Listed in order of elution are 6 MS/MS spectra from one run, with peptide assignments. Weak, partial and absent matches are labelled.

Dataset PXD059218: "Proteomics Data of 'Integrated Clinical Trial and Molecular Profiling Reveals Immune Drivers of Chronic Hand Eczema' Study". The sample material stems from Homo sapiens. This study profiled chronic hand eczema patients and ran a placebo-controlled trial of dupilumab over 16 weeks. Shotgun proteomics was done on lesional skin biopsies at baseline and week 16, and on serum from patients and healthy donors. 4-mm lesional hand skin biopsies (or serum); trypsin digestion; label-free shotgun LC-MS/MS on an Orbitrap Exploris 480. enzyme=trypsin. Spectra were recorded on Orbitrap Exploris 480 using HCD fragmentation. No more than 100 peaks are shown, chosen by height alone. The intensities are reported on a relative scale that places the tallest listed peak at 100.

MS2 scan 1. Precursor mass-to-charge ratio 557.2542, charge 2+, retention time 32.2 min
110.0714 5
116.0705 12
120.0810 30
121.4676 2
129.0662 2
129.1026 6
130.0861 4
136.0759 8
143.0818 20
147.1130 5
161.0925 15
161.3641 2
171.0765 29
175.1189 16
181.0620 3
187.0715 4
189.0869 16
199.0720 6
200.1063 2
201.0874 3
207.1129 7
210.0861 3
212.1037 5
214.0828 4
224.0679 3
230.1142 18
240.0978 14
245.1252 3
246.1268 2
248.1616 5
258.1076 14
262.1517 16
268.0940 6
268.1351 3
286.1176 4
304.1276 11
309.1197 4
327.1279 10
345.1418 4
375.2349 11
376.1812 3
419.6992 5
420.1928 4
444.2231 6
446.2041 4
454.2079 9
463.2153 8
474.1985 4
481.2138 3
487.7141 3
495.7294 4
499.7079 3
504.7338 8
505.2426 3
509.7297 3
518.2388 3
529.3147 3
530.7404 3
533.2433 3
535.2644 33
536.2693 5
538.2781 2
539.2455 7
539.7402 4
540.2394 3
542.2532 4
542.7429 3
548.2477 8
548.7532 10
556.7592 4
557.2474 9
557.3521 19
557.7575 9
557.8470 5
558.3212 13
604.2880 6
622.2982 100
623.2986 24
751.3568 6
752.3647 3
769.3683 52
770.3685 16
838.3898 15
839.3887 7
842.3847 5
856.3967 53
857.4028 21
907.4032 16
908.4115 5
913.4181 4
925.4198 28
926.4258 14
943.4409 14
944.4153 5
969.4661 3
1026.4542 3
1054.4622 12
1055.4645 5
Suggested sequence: STS[Dehydrated]SFSC[Carbamidomethyl]LSR
Estimated confidence: more likely than not
Could also be: STSS[Dehydrated]FSC[Carbamidomethyl]LSR (less likely)
Too few site-determining ions to place the modification firmly.
Labelled peaks (top candidate): 120.0810 imm F, 161.0925 a2, 171.0765 b2-18, 175.1189 y1, 189.0869 b2, 230.1142 a3, 240.0978 b3-18, 245.1252 y2-17, 258.1076 b3, 262.1517 y2, 286.1176 int. S[Dehydrated]SF-18, 304.1276 int. S[Dehydrated]SF, 327.1279 b4-18, 345.1418 b4, 375.2349 y3, 376.1812 y6-18^2+, 419.6992 y7-18^2+, 420.1928 y7-17^2+, 454.2079 y8-18^2+, 463.2153 y8^2+, 474.1985 b5-18, 504.7338 y9-18^2+, 518.2388 y4-17, 535.2644 y4, 536.2693 y4 13C, 548.2477 parent-18^2+, 548.7532 parent-18^2+ 13C, 604.2880 y5-18, 622.2982 y5, 623.2986 y5 13C, 751.3568 y6-18, 752.3647 y6-18 13C, 769.3683 y6, 770.3685 y6 13C, 838.3898 y7-18, 839.3887 y7-18 13C, 856.3967 y7, 857.4028 y7 13C, 907.4032 y8-18, 908.4115 y8-18 13C, 925.4198 y8, 926.4258 y8 13C, 1026.4542 y9

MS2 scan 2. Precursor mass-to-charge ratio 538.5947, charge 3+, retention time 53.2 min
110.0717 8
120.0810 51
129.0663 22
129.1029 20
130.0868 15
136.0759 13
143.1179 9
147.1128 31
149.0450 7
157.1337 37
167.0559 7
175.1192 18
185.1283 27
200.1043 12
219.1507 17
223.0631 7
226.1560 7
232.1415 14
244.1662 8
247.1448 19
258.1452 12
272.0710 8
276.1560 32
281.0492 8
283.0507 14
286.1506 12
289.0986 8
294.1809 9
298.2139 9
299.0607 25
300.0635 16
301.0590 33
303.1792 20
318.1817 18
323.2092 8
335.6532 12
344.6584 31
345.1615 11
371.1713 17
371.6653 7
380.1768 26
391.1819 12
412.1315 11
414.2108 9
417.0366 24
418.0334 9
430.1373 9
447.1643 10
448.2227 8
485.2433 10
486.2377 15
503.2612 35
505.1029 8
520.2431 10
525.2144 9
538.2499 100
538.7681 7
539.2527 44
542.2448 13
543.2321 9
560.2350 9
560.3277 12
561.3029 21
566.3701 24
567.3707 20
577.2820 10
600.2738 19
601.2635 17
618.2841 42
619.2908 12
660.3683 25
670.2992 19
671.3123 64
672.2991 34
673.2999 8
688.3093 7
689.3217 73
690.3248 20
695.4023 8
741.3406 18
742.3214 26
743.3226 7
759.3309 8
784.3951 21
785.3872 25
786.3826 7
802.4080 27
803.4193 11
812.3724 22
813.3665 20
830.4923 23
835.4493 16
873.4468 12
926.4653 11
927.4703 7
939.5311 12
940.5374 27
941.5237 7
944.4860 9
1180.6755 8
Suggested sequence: QC[Carbamidomethyl]AS[Dehydrated]LQAAIADAEQR
Estimated confidence: about even
Labelled peaks: 175.1192 y1, 272.0710 b2-17, 286.1506 y2-17, 289.0986 b2, 303.1792 y2, 412.1315 b4-17, 414.2108 y3-18, 485.2433 y4-18, 486.2377 y4-17, 503.2612 y4, 525.2144 b5-17, 542.2448 b5, 600.2738 y5-18, 601.2635 y5-17, 618.2841 y5, 619.2908 y5 13C, 670.2992 b6, 671.3123 y6-18, 672.2991 y6-17, 673.2999 y6-17 13C, 689.3217 y6, 690.3248 y6 13C, 741.3406 b7, 784.3951 y7-18, 785.3872 y7-17, 802.4080 y7, 812.3724 b8, 873.4468 y8, 926.4653 y9-18, 927.4703 y9-18 13C, 944.4860 y9

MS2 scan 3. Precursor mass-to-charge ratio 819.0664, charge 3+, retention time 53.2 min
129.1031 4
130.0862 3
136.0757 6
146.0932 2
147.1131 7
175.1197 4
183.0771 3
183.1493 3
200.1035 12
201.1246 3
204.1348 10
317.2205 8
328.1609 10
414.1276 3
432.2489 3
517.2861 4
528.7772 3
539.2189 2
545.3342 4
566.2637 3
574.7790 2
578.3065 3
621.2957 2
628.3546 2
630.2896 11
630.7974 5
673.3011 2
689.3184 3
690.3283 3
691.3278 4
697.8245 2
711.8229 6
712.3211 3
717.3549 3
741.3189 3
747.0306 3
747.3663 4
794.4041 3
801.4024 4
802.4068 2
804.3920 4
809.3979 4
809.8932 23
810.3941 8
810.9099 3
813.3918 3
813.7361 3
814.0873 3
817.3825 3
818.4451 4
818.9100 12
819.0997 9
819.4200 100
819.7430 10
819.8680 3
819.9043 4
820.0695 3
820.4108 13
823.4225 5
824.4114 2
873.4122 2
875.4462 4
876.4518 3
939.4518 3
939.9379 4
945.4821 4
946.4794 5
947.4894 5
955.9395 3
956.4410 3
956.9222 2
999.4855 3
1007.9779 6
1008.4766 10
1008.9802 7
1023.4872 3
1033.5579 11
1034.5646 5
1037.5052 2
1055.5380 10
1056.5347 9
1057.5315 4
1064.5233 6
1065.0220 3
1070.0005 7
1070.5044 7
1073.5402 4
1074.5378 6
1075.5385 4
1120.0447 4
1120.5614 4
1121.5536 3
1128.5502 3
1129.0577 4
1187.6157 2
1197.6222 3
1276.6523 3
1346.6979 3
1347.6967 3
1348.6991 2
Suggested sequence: no peptide assigned

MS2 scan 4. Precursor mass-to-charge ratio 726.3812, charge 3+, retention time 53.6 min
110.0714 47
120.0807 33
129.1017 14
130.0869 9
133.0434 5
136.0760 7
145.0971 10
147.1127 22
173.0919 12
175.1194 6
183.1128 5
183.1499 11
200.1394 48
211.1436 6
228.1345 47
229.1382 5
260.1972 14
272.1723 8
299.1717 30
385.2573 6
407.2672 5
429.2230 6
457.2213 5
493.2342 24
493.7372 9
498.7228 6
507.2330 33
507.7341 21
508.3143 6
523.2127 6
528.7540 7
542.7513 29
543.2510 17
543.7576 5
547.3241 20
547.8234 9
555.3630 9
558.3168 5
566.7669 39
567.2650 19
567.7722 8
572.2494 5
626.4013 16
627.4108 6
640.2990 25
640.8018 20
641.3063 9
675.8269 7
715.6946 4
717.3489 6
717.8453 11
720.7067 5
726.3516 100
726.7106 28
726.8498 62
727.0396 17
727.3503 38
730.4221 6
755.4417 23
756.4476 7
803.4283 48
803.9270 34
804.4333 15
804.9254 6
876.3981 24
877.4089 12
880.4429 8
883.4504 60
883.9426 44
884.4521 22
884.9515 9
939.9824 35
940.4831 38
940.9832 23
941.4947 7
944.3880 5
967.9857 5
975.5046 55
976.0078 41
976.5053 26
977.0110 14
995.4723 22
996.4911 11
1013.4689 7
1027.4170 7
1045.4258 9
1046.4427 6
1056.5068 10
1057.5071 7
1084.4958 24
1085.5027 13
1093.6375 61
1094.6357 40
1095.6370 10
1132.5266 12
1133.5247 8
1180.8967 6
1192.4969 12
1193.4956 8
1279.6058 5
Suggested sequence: no peptide assigned

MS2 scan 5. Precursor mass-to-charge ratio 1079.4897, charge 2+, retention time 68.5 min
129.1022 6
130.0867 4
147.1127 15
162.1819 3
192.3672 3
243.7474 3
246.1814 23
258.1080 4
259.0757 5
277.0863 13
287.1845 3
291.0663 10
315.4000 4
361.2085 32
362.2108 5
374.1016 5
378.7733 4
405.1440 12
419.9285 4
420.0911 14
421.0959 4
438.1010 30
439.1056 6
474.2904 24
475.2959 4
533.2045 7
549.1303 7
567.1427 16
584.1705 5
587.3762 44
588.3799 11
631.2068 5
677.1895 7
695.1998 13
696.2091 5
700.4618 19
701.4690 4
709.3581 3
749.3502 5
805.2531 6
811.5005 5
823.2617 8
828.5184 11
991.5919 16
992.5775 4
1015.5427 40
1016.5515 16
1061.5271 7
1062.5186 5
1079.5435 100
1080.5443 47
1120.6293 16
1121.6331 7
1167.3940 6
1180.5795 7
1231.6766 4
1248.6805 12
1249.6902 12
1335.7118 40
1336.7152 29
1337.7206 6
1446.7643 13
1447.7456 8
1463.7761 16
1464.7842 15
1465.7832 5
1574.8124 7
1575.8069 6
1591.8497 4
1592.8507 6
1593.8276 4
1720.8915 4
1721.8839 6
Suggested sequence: none found

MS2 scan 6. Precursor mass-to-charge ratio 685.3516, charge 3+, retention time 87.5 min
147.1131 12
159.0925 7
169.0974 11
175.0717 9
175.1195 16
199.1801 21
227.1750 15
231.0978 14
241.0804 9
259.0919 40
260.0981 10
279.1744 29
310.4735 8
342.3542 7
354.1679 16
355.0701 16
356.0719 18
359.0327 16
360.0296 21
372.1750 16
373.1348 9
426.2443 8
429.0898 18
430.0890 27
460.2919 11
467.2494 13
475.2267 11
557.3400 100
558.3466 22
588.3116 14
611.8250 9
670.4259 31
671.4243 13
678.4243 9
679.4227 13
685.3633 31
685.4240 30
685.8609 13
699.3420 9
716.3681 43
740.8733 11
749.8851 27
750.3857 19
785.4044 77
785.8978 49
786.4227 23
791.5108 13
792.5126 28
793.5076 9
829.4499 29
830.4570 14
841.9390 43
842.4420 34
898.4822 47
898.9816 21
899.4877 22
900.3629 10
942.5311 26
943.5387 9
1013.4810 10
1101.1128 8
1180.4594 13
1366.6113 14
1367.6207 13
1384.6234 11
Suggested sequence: EELLAEFGSGTLDLPALTR and a sodium ion in place of a proton (+21.982 Da), position not fixed by the fragments
Estimated confidence: highly likely
Labelled peaks: 169.0974 int. PA, 175.1195 y1, 199.1801 int. LL-28, 227.1750 int. LL, 231.0978 a2, 241.0804 b2-18, 259.0919 b2, 260.0981 b2 13C, 279.1744 y5^2+, 354.1679 b3-18, 372.1750 b3, 460.2919 y4, 467.2494 b4-18, 557.3400 y5, 558.3466 y5 13C, 611.8250 y12^2+, 670.4259 y6, 671.4243 y6 13C, 740.8733 y14-18^2+, 749.8851 y14^2+, 750.3857 y14^2+ 13C, 785.4044 y15^2+, 841.9390 y16^2+, 842.4420 y16^2+ 13C, 898.4822 y17^2+, 898.9816 y17^2+ 13C, 899.4877 y17^2+ 13C2, 1366.6113 b13-18, 1367.6207 b13-18 13C, 1384.6234 b13